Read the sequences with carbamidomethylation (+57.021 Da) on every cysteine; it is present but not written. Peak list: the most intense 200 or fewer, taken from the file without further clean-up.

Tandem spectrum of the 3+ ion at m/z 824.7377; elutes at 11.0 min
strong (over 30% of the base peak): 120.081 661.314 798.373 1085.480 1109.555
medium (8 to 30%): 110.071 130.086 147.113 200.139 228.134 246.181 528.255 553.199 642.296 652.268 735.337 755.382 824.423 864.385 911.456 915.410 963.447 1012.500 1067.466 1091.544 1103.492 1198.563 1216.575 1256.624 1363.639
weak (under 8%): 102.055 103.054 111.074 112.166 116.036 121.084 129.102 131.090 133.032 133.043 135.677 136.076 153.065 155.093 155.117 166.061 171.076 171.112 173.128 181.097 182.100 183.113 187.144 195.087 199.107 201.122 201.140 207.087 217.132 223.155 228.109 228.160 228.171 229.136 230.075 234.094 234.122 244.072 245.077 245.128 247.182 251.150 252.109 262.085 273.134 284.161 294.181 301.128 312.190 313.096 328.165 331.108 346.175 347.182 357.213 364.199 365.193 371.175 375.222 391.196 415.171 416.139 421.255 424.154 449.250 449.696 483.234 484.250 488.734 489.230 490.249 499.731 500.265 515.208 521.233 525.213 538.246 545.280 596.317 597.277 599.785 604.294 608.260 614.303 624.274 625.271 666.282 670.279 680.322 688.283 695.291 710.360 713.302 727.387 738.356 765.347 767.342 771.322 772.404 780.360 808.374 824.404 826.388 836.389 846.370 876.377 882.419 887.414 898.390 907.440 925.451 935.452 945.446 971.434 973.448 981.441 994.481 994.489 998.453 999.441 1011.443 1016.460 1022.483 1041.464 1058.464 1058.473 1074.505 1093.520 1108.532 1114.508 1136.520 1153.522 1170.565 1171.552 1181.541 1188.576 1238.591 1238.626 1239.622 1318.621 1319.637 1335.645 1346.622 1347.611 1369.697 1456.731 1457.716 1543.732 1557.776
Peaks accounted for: 102.055 is Imm-E, 110.071 is Imm-H, 111.074 is Imm-H isotope, 120.081 is Imm-F, 121.084 is Imm-F isotope, 129.102 is y1-H2O, 130.086 is y1-NH3, 131.090 is y1-NH3 isotope, 133.043 is Imm-C(cam), 136.076 is Imm-Y, 147.113 is y1, 171.112 is internal PT-CO, 173.128 is internal SL-CO, 181.097 is internal PT-H2O, 182.100 is internal PT-H2O isotope, 183.113 is internal SL-H2O, 195.087 is internal HG, 199.107 is internal PT, 200.139 is a2, 201.122 is internal SL, 201.140 is a2 isotope, 217.132 is internal FP-CO, 223.155 is internal IH-CO, 228.134 is b2, 228.171 is y2-H2O, 229.136 is b2 isotope, 230.075 is internal ND, 244.072 is internal CT-H2O, 245.077 is internal DE, 245.128 is internal FP, 246.181 is y2, 247.182 is y2 isotope, 251.150 is internal IH, 252.109 is internal HN, 262.085 is internal CT, 273.134 is internal YH-CO, 294.181 is internal PTI-H2O, 301.128 is internal YH, 312.190 is internal PTI, 328.165 is internal FPT-H2O, 346.175 is internal FPT, 357.213 is y3-H2O, 365.193 is internal HNL, 375.222 is y3, 391.196 is b3, 415.171 is internal YHN, 416.139 is internal GNDE, 424.154 is internal HGND, 449.250 is internal PTIH, 449.696 is b7-NH3 2+, 490.249 is y4, 499.731 is b8-H2O 2+, 528.255 is b4, 599.785 is b10-H2O 2+, 604.294 is y5, 614.303 is a5, 625.271 is b5-NH3, 642.296 is b5, 661.314 is y6, 727.387 is a6, 738.356 is b6-NH3, 755.382 is b6, 780.360 is y7-H2O, 798.373 is y7, 887.414 is a7, 898.390 is b7-NH3, 907.440 is y16-NH3 2+, 911.456 is y8, 915.410 is b7, 994.489 is y9-H2O, 998.453 is b8-H2O, 999.441 is b8-NH3, 1012.500 is y9, 1016.460 is b8, 1085.480 is b9-H2O, 1091.544 is y10-H2O, 1103.492 is b9, 1109.555 is y10, 1170.565 is y20-H2O 2+, 1188.576 is a10, 1198.563 is b10-H2O, 1216.575 is b10, 1256.624 is y11, 1335.645 is a11, 1346.622 is b11-NH3, 1363.639 is b11, 1369.697 is y12, 1456.731 is y13, 1543.732 is b13-H2O, 1557.776 is y14
Assignment: NLYHNLCTSLFPTIHGNDEVK
Probability: 0.99
Alternative assignments: none close
Mods: only the fixed ones
Formula: C109H166N30O34S
Theoretical neutral mass: 2471.1903 Da
Error: +0.4 ppm
Share of listed intensity explained: 74%
Bond coverage: 19 of 20
Stretches of unproven order: N1-L2

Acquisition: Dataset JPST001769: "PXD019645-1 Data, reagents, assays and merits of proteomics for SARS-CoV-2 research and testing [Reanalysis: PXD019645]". The digestion used trypsin. The experiment used Orbitrap Fusion Lumos as its mass spectrometer.